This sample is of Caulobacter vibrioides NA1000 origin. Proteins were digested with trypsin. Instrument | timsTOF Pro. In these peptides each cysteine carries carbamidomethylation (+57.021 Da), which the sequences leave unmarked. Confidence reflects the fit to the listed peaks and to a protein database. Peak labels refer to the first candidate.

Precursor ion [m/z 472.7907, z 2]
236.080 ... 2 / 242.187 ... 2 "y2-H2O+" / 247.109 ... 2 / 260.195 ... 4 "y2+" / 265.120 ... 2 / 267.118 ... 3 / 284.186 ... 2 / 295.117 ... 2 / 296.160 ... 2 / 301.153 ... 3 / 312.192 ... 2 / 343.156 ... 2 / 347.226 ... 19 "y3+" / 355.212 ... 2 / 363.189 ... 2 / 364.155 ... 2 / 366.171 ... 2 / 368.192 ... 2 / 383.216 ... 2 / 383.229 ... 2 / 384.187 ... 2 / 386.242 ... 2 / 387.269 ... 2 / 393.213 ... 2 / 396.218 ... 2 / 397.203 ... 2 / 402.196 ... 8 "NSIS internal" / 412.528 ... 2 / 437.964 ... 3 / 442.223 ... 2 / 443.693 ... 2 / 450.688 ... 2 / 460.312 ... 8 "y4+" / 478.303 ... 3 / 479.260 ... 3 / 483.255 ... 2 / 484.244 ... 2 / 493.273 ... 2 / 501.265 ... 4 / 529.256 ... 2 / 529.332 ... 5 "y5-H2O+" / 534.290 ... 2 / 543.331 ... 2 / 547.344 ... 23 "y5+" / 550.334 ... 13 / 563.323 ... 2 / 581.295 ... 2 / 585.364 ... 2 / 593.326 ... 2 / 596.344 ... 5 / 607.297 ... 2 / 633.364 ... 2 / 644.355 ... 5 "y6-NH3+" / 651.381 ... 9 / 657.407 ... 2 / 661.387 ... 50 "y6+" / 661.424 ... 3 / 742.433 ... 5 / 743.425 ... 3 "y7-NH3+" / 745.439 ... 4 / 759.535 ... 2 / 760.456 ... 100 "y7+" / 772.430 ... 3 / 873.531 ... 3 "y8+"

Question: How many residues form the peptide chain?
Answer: It has 9 residues.

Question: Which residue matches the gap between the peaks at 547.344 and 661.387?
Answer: The step is 114.043; asparagine (N) has residue mass 114.043 and matches it.

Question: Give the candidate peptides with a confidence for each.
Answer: AIVNSISLK, 0.99

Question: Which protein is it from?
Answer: Methionine synthase (CCNA_02221, A0A0H3CA50), residues 105 to 113.

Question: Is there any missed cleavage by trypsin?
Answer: Zero.

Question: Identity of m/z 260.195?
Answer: The m/z 260.195 peak is y2+, meaning the last 2 residues (LK), charge 1+.